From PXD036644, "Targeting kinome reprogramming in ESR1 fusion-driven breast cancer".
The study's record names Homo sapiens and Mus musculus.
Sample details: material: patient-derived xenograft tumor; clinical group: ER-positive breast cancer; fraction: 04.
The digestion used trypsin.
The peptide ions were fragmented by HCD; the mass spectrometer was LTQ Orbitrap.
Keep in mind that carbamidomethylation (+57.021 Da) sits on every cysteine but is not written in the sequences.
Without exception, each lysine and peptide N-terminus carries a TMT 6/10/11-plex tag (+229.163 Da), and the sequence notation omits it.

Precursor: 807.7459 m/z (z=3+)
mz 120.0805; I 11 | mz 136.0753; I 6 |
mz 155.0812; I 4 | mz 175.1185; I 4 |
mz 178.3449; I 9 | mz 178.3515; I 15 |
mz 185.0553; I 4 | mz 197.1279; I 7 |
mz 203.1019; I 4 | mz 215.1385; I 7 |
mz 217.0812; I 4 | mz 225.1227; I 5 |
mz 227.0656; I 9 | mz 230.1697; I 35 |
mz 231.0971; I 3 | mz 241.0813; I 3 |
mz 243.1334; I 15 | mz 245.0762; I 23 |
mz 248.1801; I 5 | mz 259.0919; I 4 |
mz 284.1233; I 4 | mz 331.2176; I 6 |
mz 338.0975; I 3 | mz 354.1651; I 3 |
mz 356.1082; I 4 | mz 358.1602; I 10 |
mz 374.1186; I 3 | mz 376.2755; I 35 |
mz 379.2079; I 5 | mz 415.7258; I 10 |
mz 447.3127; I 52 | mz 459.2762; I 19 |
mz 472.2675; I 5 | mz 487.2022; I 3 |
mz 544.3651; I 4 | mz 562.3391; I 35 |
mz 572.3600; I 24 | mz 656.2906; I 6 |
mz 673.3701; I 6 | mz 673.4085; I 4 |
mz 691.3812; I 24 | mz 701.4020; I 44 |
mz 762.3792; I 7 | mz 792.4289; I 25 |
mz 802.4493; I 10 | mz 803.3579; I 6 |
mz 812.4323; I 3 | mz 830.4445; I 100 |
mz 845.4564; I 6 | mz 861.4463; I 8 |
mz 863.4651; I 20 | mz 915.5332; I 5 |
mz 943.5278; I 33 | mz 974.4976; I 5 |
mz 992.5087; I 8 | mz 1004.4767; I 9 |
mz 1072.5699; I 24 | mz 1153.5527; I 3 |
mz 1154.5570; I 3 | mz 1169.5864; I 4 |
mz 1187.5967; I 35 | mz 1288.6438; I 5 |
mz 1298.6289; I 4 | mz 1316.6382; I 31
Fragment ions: y1 +K at 376.2755, y2 +A at 447.3127, y3 +D at 562.3391, y4 +E at 691.3812, y5 +T at 792.4289, y6 +A at 863.4651, y7 +Q[Deamidated] at 992.5087, b1 +T at 331.2176, b2 +Q at 459.2762, b3 +L at 572.3600, b4 +E at 701.4020, b5 +E at 830.4445, b6 +L at 943.5278, b7 +E at 1072.5699, b8 +D at 1187.5967, b9 +E at 1316.6382, y4-H2O at 673.3701, y6-H2O at 845.4564, y7-H2O at 974.4976, b5-H2O at 812.4323, b8-H2O at 1169.5864, b9-H2O at 1298.6289, a3 at 544.3651, a4 at 673.4085, a5 at 802.4493, a6 at 915.5332, a9 at 1288.6438, TE-CO internal at 203.1019, LE-CO internal at 215.1385, ED-CO internal at 217.0812, LE-H2O internal at 225.1227, ED-H2O internal at 227.0656, TE internal at 231.0971, EE-H2O internal at 241.0813, LE internal at 243.1334, ED internal at 245.0762, EE internal at 259.0919, EDE-H2O internal at 356.1082, LED internal at 358.1602, EDE internal at 374.1186, ELED internal at 487.2022, cleaved tag at 230.1697
Rank 1: TQLEELEDELQ[Deamidated]ATEDAK [98%]
Mods: deamidation on Q11
Calculated mass: 2420.2212 Da
Mass error: -2.2 ppm
Share of listed intensity explained: 84%
Backbone bonds with an ion: 16 of 16
Residues whose order the peaks leave open: none